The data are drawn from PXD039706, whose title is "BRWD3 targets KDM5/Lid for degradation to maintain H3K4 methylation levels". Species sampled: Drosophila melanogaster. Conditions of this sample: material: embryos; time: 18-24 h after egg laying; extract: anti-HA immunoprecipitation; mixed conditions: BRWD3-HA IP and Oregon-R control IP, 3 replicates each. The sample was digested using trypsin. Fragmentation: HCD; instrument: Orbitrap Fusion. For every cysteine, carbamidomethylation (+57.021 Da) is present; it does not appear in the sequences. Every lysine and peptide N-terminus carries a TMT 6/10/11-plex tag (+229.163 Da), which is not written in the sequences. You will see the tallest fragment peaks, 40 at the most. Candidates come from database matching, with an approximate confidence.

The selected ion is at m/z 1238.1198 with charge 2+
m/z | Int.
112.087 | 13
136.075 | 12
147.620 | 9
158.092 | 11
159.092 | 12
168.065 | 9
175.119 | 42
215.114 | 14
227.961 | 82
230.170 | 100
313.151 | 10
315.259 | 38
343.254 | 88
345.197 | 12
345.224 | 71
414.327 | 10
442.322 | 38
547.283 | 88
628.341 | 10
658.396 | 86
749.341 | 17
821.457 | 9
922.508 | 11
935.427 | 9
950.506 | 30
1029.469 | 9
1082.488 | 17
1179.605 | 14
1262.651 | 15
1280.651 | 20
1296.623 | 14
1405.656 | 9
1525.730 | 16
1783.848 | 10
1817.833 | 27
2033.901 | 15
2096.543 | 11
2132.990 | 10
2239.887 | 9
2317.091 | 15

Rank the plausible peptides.
LVTDYETQTIFWSDSDLGR
Estimated confidence: 0.99

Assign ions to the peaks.
112.09 → imm. R-NH3
136.08 → imm. Y
158.09 → y1-NH3
159.09 → imm. W
175.12 → y1
215.11 → y2-NH3
230.17 → intact tag
315.26 → a1
343.25 → b1
345.22 → y3
414.33 → a2
442.32 → b2
547.28 → y5
658.40 → b4
749.34 → y7
821.46 → b5
922.51 → a6
935.43 → y8
950.51 → b6
1082.49 → y9
1179.61 → b8
1262.65 → b9-H2O
1280.65 → b9
1296.62 → y11
1525.73 → y13
1817.83 → y15
2033.90 → y17
2132.99 → y18

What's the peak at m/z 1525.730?
mz=1525.730; ion=y13; description=the last 13 residues (TQTIFWSDSDLGR), charge 1+

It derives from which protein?
Vitellogenin receptor Yl (yl, P98163), residues 877 to 895 (other genes whose proteins hold it: 1).

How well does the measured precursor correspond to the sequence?
Theoretical m/z 1238.1157; mass error +3.3 ppm.

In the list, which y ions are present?
y1, y3, y5, y7, y8, y9, y11, y13, y15, y17 and y18.